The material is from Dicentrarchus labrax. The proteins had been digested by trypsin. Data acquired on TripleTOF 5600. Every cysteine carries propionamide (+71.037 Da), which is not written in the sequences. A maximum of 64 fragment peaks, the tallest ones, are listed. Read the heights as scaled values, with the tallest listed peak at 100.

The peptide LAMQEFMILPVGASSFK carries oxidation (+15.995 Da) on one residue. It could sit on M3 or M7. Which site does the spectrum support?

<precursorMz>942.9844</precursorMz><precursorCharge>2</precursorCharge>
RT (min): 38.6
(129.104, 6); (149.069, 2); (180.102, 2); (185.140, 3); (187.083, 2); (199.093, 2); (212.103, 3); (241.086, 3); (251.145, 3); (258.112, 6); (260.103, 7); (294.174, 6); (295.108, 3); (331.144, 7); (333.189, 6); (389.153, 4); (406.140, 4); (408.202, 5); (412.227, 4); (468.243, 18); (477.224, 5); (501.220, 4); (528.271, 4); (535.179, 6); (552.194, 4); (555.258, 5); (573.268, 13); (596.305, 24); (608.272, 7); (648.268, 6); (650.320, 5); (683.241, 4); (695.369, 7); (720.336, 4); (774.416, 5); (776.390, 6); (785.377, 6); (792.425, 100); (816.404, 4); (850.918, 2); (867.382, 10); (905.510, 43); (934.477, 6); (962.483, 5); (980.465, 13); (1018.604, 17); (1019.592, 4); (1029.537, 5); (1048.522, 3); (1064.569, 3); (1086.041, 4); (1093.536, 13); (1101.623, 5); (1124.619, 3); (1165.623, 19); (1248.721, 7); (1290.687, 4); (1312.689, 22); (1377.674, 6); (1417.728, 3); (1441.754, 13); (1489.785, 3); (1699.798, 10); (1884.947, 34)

Agreement with y11 at 1165.623, y12 at 1312.689 and y13 at 1441.754 is found for M7 but not for M3. The modified site is M7, giving LAMQEFM(+15.99)ILPVGASSFK.

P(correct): 0.99
Annotated peaks:
129.104,y1-H2O
260.103,internal-MQ
295.108,internal-FM(+15.99)
331.144,internal-AMQ
468.243,y4
555.258,b5-H2O
573.268,b5
596.305,y6
695.369,y7
720.336,b6
774.416,y8-H2O
776.390,y14-H2O 2+
792.425,y8
850.918,y15 2+
867.382,b7
905.510,y9
934.477,precursor-NH3 2+
980.465,b8
1018.604,y10
1029.537,b9-CH4SO
1093.536,b9
1101.623,y11-CH4SO
1165.623,y11
1312.689,y12
1417.728,b13
1441.754,y13
1884.947,precursor